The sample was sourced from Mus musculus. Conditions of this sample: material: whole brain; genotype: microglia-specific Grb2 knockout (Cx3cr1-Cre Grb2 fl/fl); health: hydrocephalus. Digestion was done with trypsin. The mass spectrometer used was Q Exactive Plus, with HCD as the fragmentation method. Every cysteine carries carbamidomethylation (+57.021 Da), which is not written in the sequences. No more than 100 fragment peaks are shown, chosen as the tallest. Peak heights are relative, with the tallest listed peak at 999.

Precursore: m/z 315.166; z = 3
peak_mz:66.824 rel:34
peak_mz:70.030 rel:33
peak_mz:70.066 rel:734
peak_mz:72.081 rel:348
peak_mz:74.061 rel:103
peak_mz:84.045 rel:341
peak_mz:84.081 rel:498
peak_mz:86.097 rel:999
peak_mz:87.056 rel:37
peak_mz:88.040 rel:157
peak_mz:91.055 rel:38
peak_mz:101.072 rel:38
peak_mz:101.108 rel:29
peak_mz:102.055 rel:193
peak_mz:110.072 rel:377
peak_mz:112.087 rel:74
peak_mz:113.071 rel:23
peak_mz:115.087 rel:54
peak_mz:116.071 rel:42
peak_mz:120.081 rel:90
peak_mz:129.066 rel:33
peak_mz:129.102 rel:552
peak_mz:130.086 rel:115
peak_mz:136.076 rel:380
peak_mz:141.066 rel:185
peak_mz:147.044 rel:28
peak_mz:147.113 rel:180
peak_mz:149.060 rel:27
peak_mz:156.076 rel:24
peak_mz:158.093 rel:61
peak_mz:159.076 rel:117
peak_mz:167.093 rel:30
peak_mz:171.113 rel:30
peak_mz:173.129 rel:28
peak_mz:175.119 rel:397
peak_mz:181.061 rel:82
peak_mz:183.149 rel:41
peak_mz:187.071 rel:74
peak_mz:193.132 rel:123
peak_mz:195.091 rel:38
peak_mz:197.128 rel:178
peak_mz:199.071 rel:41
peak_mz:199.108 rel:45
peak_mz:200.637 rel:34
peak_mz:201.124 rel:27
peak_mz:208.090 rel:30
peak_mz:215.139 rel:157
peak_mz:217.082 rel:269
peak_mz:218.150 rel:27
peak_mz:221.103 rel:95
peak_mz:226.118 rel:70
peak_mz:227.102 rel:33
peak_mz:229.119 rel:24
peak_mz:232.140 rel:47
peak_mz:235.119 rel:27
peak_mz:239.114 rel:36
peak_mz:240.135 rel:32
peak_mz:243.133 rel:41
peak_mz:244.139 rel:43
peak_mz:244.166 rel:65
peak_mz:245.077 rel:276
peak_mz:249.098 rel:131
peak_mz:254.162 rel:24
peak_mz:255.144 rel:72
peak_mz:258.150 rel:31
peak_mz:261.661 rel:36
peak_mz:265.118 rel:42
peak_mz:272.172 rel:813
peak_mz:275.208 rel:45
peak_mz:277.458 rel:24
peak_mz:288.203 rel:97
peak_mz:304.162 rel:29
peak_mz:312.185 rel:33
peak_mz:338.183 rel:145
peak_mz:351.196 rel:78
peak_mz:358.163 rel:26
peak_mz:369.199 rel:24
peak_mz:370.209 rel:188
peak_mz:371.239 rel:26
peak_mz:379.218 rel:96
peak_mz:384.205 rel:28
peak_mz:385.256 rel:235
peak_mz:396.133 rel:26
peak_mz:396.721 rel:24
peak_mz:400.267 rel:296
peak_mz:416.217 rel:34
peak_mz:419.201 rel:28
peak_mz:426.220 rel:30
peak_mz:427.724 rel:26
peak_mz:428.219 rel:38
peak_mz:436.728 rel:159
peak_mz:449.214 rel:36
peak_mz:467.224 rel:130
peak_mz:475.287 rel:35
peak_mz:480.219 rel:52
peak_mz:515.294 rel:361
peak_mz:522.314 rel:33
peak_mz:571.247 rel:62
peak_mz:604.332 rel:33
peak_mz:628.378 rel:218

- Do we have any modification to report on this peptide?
  No reportable modification.

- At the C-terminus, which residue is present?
  R, arginine.

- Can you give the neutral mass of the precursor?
  Computed: 942.476 Da. Method: (m/z − 1.00728) × 3.

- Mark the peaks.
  {"86.097": "imm(L/I)", "272.172": "y2", "70.066": "imm(P)", "84.081": "imm(K-NH3)", "175.119": "y1", "515.294": "y4", "84.045": "imm(E-H2O)", "400.267": "y3", "628.378": "y5", "102.055": "imm(E)", "370.209": "y6-H2O++", "436.728": "y7++", "88.040": "imm(D)", "159.076": "a2", "379.218": "y6++", "112.087": "imm(R-NH3)", "187.071": "b2", "255.144": "y2-NH3", "158.093": "y1-NH3", "428.219": "y7-NH3++", "200.637": "y3++", "258.150": "y4++", "101.108": "imm(K)", "358.163": "internal DEL", "427.724": "y7-H2O++", "254.162": "y2-H2O"}

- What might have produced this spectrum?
  ADELDKPR - confident, 99%

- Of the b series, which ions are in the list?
  b2.

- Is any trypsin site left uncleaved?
  The peptide contains none.